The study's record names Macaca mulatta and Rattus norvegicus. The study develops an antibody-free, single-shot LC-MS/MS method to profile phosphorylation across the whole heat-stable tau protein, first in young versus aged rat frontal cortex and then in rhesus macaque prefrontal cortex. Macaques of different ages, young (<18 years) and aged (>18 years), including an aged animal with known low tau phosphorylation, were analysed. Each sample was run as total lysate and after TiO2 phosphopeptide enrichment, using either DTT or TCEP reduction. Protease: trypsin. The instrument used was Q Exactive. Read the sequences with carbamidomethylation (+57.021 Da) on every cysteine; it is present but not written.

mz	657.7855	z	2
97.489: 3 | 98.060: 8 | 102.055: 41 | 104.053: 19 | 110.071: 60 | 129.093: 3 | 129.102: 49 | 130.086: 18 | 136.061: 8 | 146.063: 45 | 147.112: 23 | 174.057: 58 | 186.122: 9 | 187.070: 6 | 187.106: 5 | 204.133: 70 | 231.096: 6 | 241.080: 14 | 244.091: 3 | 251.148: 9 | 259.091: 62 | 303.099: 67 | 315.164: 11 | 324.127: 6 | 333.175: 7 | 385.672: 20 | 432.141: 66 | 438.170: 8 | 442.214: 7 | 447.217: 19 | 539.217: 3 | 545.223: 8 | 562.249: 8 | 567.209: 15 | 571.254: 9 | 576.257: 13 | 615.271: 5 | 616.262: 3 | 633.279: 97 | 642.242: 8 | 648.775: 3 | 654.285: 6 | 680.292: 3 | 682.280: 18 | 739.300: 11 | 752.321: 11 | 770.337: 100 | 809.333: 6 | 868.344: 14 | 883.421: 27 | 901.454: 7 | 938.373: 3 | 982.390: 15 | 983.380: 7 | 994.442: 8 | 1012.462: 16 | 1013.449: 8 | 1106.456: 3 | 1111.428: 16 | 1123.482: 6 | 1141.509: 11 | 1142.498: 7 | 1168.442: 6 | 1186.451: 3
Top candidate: (+42.01)-MEELHGENEGK, probability 99%
PTMs: acetylation on the N-terminus; Chemical formula: C53H83N15O22S; Precursor neutral mass: 1313.556 Da; Order taken from the database: none
Peak assignments:
97.489: 3 [?] | 98.060: 8 [?] | 102.055: 41 [imm(E)] | 104.053: 19 [imm(M)] | 110.071: 60 [imm(H)] | 129.093: 3 [?] | 129.102: 49 [y1-H2O] | 130.086: 18 [y1-NH3] | 136.061: 8 [?] | 146.063: 45 [a1] | 147.112: 23 [y1] | 174.057: 58 [b1] | 186.122: 9 [y2-H2O] | 187.070: 6 [int GE] | 187.106: 5 [y2-NH3] | 204.133: 70 [y2] | 231.096: 6 [int EE-CO] | 241.080: 14 [int EE-H2O] | 244.091: 3 [int EN] | 251.148: 9 [int LH] | 259.091: 62 [int EE] | 303.099: 67 [b2] | 315.164: 11 [y3-H2O] | 324.127: 6 [int HGE] | 333.175: 7 [y3] | 385.672: 20 [y7++] | 432.141: 66 [b3] | 438.170: 8 [int HGEN] | 442.214: 7 [y8++] | 447.217: 19 [y4] | 539.217: 3 [?] | 545.223: 8 [b4] | 562.249: 8 [y10-H2O++] | 567.209: 15 [?] | 571.254: 9 [y10++] | 576.257: 13 [y5] | 615.271: 5 [y6-H2O] | 616.262: 3 [?] | 633.279: 97 [y6] | 642.242: 8 [?] | 648.775: 3 [parent-H2O++] | 654.285: 6 [a5] | 680.292: 3 [?] | 682.280: 18 [b5] | 739.300: 11 [b6] | 752.321: 11 [y7-H2O] | 770.337: 100 [y7] | 809.333: 6 [?] | 868.344: 14 [b7] | 883.421: 27 [y8] | 901.454: 7 [?] | 938.373: 3 [?] | 982.390: 15 [b8] | 983.380: 7 [?] | 994.442: 8 [?] | 1012.462: 16 [y9] | 1013.449: 8 [?] | 1106.456: 3 [?] | 1111.428: 16 [b9] | 1123.482: 6 [?] | 1141.509: 11 [y10] | 1142.498: 7 [?] | 1168.442: 6 [b10] | 1186.451: 3 [?]